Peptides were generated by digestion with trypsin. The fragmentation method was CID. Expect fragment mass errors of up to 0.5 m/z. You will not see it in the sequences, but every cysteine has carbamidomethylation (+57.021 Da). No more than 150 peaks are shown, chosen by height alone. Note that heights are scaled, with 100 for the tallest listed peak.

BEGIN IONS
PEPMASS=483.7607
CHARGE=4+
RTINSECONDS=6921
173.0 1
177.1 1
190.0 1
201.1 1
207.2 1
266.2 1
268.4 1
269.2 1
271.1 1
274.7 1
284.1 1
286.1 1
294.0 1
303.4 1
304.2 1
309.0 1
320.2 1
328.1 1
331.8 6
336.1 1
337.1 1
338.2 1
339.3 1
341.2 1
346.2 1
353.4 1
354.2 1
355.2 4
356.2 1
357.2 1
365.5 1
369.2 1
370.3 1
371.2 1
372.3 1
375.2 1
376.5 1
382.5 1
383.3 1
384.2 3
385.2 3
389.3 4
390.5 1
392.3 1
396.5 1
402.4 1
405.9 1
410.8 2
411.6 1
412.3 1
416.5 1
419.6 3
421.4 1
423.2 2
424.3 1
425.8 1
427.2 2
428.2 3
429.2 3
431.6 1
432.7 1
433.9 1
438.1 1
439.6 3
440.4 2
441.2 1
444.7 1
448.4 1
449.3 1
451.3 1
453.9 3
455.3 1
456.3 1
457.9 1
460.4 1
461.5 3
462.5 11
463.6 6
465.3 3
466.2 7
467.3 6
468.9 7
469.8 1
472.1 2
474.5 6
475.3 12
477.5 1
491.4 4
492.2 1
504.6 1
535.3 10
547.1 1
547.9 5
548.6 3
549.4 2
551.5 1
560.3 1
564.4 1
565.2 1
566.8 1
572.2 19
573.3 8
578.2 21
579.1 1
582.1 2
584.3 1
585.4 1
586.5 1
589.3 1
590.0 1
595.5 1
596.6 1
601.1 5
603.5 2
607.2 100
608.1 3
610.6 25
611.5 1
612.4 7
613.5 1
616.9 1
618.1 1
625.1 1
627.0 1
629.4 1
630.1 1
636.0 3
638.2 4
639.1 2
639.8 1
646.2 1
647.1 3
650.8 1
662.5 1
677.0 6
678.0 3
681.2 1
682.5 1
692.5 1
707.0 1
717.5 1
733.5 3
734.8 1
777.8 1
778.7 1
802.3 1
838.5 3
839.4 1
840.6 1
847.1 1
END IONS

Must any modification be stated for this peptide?
None.

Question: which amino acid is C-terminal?
Lysine [K].

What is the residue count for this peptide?
16 residues.

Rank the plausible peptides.
- LSEHLEELGFDLVRFK, confident

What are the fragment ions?
491.4 y8++
547.9 y9++
612.4 y10++
677.0 y11++
535.3 y13+++
607.2 y15+++
838.5 b7+
636.0 b11++
572.2 y14-H2O+++
578.2 b10++ or y14+++
839.4 b7+ M+1

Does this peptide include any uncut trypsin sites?
Missed after R14; count 1.

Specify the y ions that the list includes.
y8, y9, y10, y11, y13 and y15.

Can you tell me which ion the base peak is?
That's y15+++ at m/z 607.2, in other words the last 15 residues (SEHLEELGFDLVRFK), charge 3+.